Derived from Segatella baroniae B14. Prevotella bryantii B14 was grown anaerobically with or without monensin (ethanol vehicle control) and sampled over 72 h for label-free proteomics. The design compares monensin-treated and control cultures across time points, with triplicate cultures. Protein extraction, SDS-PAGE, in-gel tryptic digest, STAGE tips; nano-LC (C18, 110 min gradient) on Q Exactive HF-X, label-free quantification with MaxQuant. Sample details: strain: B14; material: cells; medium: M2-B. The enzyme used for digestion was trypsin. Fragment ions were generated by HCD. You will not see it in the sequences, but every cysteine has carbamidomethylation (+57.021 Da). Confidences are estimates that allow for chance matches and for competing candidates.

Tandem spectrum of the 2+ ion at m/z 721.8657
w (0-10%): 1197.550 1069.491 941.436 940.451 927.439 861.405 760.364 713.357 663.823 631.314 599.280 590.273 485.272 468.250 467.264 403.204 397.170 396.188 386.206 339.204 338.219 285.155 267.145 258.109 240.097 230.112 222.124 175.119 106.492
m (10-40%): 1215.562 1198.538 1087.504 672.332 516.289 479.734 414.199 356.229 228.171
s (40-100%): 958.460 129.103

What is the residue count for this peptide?
The peptide is 12 residues long.

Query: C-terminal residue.
Arginine [R].

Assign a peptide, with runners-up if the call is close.
1) VKQEPTEDINNR - very strong, 99%

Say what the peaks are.
175.119: y1
228.171: b2
230.112: QE-CO internal
240.097: QE-H2O internal
258.109: QE internal
338.219: b3-H2O
339.204: b3-NH3
356.229: b3
386.206: KQE internal
403.204: y3
467.264: b4-H2O
468.250: b4-NH3
479.734: y8²⁺
485.272: b4
516.289: y4
599.280: y10-H2O²⁺
631.314: y5
663.823: y11-NH3²⁺
672.332: y11²⁺
713.357: precursor-NH3²⁺
760.364: y6
861.405: y7
927.439: b8
940.451: y8-H2O
941.436: y8-NH3
958.460: y8
1069.491: y9-H2O
1087.504: y9
1197.550: y10-H2O
1198.538: y10-NH3
1215.562: y10

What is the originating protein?
Uncharacterized protein (PBR_2486, D8DZC6), residues 688 to 699.

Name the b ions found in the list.
b2, b3, b4 and b8.